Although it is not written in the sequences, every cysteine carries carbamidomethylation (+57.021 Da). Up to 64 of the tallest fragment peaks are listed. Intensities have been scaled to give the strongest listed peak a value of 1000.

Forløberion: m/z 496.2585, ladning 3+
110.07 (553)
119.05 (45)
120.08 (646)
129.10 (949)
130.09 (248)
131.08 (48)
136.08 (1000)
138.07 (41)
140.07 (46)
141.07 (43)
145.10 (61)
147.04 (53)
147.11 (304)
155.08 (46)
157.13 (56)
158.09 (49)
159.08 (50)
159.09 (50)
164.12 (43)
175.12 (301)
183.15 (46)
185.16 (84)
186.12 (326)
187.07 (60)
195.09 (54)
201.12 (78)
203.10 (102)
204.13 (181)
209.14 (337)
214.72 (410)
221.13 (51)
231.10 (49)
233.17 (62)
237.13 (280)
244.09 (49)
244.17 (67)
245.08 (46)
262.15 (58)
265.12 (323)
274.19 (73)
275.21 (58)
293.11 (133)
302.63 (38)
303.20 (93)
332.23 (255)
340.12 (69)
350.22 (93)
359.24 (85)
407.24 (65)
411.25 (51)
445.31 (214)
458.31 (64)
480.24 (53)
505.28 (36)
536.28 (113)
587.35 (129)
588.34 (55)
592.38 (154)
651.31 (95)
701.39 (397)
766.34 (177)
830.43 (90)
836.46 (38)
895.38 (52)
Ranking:
1. HVIGEDDQ[Deamidated]FIGKK (prob. 80%)
2. HVIGEDDQFIGKK as its M+1 isotope (prob. 20%)
From protein: Triosephosphate isomerase (LOC100829343, I1IS83)
Position in protein: 147-159
Organism: Brachypodium distachyon
Peaks accounted for for the first candidate: y1 at 147.11, y2 at 275.21, y3 at 332.23, y4 at 445.31, y5 at 592.38, y7 at 836.46, b2 at 237.13, b3 at 350.22, b4 at 407.24, b5 at 536.28, b6 at 651.31, b7 at 766.34, b8 at 895.38, y1-18 at 129.10, y1-17 at 130.09, a2 at 209.14, imm. H at 110.07, imm. F at 120.08

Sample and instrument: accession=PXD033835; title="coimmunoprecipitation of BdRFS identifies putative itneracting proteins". Taxon: Brachypodium distachyon. Experimental condition: material: leaf; health: healthy; extract: co-immunoprecipitation eluate, in-gel trypsin digest. Proteins were digested with trypsin. Acquisition was done on Q Exactive HF. The peak lists were processed by MaxQuant, which moves fragments of known charge to their 1+ m/z.